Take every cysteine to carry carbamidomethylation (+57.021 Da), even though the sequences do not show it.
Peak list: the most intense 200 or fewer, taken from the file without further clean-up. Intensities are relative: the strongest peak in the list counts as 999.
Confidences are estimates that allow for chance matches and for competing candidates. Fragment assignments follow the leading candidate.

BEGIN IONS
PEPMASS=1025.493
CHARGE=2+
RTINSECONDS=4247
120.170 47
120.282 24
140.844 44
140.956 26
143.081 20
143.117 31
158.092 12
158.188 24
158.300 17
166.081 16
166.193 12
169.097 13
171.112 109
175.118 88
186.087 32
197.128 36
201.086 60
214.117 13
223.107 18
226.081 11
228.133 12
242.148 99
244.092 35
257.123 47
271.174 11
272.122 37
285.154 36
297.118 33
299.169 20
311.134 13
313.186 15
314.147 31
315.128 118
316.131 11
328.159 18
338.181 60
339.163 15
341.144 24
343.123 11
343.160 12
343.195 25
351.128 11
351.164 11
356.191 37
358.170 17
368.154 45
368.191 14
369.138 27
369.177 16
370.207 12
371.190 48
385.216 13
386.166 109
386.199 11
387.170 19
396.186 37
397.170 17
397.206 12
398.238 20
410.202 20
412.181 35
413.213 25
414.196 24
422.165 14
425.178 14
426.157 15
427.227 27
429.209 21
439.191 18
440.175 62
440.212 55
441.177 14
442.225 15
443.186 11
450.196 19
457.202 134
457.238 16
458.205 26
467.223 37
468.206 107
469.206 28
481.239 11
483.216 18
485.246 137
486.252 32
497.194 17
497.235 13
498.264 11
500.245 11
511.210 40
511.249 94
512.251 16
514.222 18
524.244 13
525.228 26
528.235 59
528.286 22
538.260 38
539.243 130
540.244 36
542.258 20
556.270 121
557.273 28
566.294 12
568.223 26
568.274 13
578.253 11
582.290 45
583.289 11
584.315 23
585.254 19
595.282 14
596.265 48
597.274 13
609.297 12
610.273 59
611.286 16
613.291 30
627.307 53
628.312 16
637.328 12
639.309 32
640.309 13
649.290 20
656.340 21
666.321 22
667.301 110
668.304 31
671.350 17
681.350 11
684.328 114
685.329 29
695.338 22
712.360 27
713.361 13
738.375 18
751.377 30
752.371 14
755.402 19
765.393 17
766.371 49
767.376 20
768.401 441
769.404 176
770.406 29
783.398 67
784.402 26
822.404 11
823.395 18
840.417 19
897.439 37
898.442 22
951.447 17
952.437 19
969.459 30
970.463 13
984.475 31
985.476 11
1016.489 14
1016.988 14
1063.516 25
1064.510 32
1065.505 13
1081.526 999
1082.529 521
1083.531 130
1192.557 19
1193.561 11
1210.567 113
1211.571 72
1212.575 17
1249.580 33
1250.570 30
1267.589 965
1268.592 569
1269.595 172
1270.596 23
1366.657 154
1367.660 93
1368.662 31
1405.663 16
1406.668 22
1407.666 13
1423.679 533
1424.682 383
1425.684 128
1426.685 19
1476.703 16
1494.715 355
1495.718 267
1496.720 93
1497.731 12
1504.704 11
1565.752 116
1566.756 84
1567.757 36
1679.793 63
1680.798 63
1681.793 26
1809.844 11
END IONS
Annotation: 143.081 = internal AA, 143.117 = a2, 158.092 = y1-NH3, 171.112 = b2, 175.118 = y1, 186.087 = internal NA, 201.086 = internal AE, 214.117 = internal GVG, 226.081 = internal EN-H2O, 228.133 = internal AGV, 242.148 = b3, 244.092 = internal EN, 257.123 = internal NAA, 272.122 = internal AAE, 285.154 = internal AGVG, 297.118 = internal AEN-H2O, 299.169 = internal AAGV, 314.147 = internal NAAG, 315.128 = internal AEN, 316.131 = internal AEN 13C, 338.181 = y2, 343.160 = internal GVGE, 343.195 = a4, 371.190 = b4, 386.166 = internal AAEN, 387.170 = internal AAEN 13C, 467.223 = b5-H2O, 468.206 = b5-NH3, 469.206 = b5-NH3 13C, 485.246 = y3, 486.252 = y3 13C, 497.235 = internal SVFY, 538.260 = b6-H2O, 539.243 = b6-NH3, 540.244 = b6-NH3 13C, 556.270 = b6, 557.273 = b6 13C, 584.315 = y4, 609.297 = b7-H2O, 627.307 = b7, 628.312 = b7 13C, 666.321 = b8-H2O, 667.301 = b8-NH3, 668.304 = b8-NH3 13C, 671.350 = y5, 684.328 = b8, 685.329 = b8 13C, 751.377 = y6-NH3, 755.402 = a9, 765.393 = b9-H2O, 766.371 = b9-NH3, 767.376 = b9-NH3 13C, 768.401 = y6, 769.404 = y6 13C, 770.406 = y6 13C2, 783.398 = b9, 784.402 = b9 13C, 822.404 = b10-H2O, 823.395 = b10-NH3, 840.417 = b10, 897.439 = y7, 898.442 = y7 13C, 951.447 = b11-H2O, 952.437 = b11-NH3, 969.459 = b11, 970.463 = b11 13C, 984.475 = y8, 985.476 = y8 13C, 1016.489 = p-H2O++, 1016.988 = p-H2O++ 13C, 1063.516 = y9-H2O, 1064.510 = y9-H2O 13C, 1065.505 = y9-H2O 13C2, 1081.526 = y9, 1082.529 = y9 13C, 1083.531 = y9 13C2, 1192.557 = y10-H2O, 1193.561 = y10-H2O 13C, 1210.567 = y10, 1211.571 = y10 13C, 1212.575 = y10 13C2, 1249.580 = y11-H2O, 1267.589 = y11, 1268.592 = y11 13C, 1269.595 = y11 13C2, 1270.596 = y11 13C3, 1366.657 = y12, 1367.660 = y12 13C, 1368.662 = y12 13C2, 1405.663 = y13-H2O, 1406.668 = y13-H2O 13C, 1407.666 = y13-H2O 13C2, 1423.679 = y13, 1424.682 = y13 13C, 1425.684 = y13 13C2, 1426.685 = y13 13C3, 1476.703 = y14-H2O, 1494.715 = y14, 1495.718 = y14 13C, 1496.720 = y14 13C2, 1497.731 = y14 13C3, 1679.793 = y16, 1680.798 = y16 13C, 1681.793 = y16 13C2
Peptide call: VAAENAAGVGEPSEPSVFYR
Probability correct: 99%
Chemical formula: C90H136N24O31; Theoretical neutral mass: 2048.9803 Da; Matched intensity: 79%; Bond coverage: 17 of 19; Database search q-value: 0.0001; Protein match: Titin (Ttn, A2ASS6); Position in protein: 26765-26784; Organism: Mus musculus; Neutral mass: 2048.971 Da; Order not fixed by the main ion series: V1-A2, N5-A6

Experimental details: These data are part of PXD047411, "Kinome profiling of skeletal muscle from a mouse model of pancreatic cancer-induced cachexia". The specimen is from Mus musculus. Experimental condition: strain: C57BL/6J; material: quadriceps muscle; extract: multiplexed kinase inhibitor bead enrichment. Cleavage enzyme: trypsin. Mass spectrometer: Q Exactive HF. Fragmentation method: HCD.